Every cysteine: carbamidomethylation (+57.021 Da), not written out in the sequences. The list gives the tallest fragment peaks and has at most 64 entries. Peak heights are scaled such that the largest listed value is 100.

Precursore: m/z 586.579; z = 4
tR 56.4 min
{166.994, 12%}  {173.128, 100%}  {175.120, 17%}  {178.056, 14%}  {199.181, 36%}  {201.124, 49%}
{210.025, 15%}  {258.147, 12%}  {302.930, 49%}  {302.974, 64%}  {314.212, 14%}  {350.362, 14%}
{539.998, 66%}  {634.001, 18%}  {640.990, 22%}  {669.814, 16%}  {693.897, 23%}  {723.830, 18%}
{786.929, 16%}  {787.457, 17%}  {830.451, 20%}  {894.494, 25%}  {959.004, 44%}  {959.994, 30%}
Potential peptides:
- TVIIEQSWGSPKVTKDGVTVAK [probable, 90%]
Chemical formula: C105H175N27O33 | Theoretical neutral mass: 2342.2846 Da | Share of listed intensity explained: 41% | Bonds covered: 7 of 21 | Protein's organism: Homo sapiens | Observed mass: 2342.287 Da
Annotated peaks: 173.128 a2, 201.124 b2, 959.004 y18²⁺, 894.494 y17²⁺, 693.897 y14²⁺, 830.451 y16²⁺, 786.929 y15²⁺, 314.212 b3

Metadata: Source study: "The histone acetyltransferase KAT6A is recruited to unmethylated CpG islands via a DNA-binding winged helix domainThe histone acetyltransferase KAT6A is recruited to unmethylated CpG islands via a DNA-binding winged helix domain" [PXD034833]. The biological material was derived from Homo sapiens. Affinity purification–mass spectrometry to identify interaction partners of the histone acetyltransferase KAT6A. FLAG-HA-tagged wild-type KAT6A, a winged helix WH1 KQ-AA DNA-binding mutant and a FLAG-HA-GFP control were stably expressed in HEK293 cells and immunoprecipitated, in biological triplicates. Conditions of this sample: strain: HEK293; material: cells; extract: FLAG immunoprecipitation. The proteins were cleaved with trypsin. The peptide ions were fragmented by HCD; the mass spectrometer was Q Exactive HF.